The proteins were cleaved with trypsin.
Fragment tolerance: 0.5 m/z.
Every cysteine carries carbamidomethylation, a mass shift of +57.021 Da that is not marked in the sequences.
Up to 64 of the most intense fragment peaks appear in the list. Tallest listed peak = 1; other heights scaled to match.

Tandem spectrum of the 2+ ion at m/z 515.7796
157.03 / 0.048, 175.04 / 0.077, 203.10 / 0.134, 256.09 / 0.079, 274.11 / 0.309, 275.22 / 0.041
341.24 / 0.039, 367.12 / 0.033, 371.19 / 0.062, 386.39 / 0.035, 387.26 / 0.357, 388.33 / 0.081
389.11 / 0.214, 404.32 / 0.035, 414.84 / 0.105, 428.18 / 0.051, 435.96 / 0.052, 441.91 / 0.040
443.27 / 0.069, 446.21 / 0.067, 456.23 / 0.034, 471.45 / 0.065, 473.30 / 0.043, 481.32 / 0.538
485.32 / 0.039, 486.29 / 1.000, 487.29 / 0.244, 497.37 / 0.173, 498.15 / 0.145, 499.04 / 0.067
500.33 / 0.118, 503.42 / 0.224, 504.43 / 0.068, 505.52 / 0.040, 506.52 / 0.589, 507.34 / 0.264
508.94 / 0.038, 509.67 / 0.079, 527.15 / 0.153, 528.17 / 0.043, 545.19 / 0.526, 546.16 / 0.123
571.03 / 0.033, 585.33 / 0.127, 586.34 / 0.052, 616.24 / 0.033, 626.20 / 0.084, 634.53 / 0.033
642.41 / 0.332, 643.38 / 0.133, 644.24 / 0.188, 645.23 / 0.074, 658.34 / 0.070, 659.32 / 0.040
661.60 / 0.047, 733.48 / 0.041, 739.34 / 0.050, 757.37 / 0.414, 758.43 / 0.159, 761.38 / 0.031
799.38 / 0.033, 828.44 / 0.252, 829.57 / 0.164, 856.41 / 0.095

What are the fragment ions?
157.03 (y1-H2O), 203.10 (b2), 256.09 (b3-H2O), 274.11 (b3 or y2), 387.26 (y3), 388.33 (y3 M+1), 389.11 (b4), 414.84 (y8 2+), 428.18 (b5-H2O), 446.21 (b5), 486.29 (y4), 487.29 (y4 M+1), 506.52 (parent-H2O 2+), 527.15 (b6-H2O), 528.17 (b6-H2O M+1), 545.19 (b6), 546.16 (b6 M+1), 585.33 (y5), 586.34 (y5 M+1), 616.24 (a7), 626.20 (b7-H2O), 642.41 (y6), 643.38 (y6 M+1), 644.24 (b7), 645.23 (b7 M+1), 757.37 (y7 or b8), 828.44 (y8), 829.57 (y8 M+1), 856.41 (b9)

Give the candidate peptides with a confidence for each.
SDADGVVIVR (confidence 99%)

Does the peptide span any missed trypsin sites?
No missed sites.

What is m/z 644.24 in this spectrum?
m/z 644.24 represents b7, namely the first 7 residues (SDADGVV), charge 1+.

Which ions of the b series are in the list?
b2, b4, b5, b6, b7 and b9.